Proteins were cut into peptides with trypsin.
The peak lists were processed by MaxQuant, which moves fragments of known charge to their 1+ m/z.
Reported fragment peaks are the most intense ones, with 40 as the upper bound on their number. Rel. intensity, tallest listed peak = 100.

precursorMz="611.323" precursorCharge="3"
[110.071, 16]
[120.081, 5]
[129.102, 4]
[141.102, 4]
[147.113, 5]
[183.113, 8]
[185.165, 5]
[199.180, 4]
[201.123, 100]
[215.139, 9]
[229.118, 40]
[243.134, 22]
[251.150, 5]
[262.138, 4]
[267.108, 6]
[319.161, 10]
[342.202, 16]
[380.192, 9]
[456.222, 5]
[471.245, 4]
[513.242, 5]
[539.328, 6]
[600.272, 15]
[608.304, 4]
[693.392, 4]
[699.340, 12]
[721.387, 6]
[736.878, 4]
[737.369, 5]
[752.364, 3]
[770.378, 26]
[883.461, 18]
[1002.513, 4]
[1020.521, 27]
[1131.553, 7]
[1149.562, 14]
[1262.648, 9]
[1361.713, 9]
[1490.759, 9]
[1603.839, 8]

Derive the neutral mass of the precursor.
1830.947 Da, the result of (m/z minus 1.00728) times 3.

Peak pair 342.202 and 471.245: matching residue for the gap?
Here the gap is 129.043, a match for glutamate (E) with its residue mass of 129.043.

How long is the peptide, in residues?
17 residues in total.

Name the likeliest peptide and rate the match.
DLLEVIEHLAVSGHGDK
How sure: 99%

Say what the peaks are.
- 147.113: y1
- 262.138: y2
- 319.161: y3
- 456.222: y4
- 513.242: y5
- 600.272: y6
- 699.340: y7
- 770.378: y8
- 883.461: y9
- 1020.521: y10
- 1149.562: y11
- 1262.648: y12
- 1361.713: y13
- 1490.759: y14
- 1603.839: y15
- 229.118: b2
- 342.202: b3
- 471.245: b4
- 129.102: y1-H2O
- 752.364: y8-H2O
- 1002.513: y10-H2O
- 1131.553: y11-H2O
- 736.878: y14-H2O^2
- 737.369: y14-NH3^2
- 201.123: a2
- 215.139: int LE-CO
- 243.134: int LE
- 251.150: int HL
- 267.108: int EH
- 380.192: int IEH
- 110.071: immonium H